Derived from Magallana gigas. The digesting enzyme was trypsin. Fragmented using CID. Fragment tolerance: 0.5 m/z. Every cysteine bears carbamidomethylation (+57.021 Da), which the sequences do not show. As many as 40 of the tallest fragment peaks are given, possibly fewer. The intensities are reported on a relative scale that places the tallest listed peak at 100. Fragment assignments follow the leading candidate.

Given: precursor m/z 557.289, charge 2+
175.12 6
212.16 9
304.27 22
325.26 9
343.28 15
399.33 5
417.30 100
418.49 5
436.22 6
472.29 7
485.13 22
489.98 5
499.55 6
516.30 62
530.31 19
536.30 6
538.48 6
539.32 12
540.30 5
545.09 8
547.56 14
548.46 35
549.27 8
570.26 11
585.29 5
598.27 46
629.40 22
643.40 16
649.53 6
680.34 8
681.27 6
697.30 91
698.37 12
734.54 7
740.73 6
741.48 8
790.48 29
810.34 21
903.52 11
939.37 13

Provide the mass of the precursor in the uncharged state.
1112.563 Da, where the mass equals 2 times (m/z − 1.00728).

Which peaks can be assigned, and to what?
[(175.12, "y1 +R"), (304.27, "y2 +E"), (417.30, "y3 +L"), (516.30, "y4 +V"), (629.40, "y5 +I"), (436.22, "y7(2+) +NQ"), (485.13, "b4"), (598.27, "b5 +I"), (697.30, "b6 +V"), (810.34, "b7 +L"), (939.37, "b8 +E"), (399.33, "y3-H2O"), (680.34, "b6-NH3"), (570.26, "a5"), (548.46, "precursor-H2O(2+)"), (418.49, "y3 iso1"), (698.37, "b6 iso1")]

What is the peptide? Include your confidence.
  [Gln->pyro-Glu]-QMNQIVLER | 99%

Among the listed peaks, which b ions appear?
b4, b5, b6, b7 and b8.

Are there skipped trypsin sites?
Count: 0.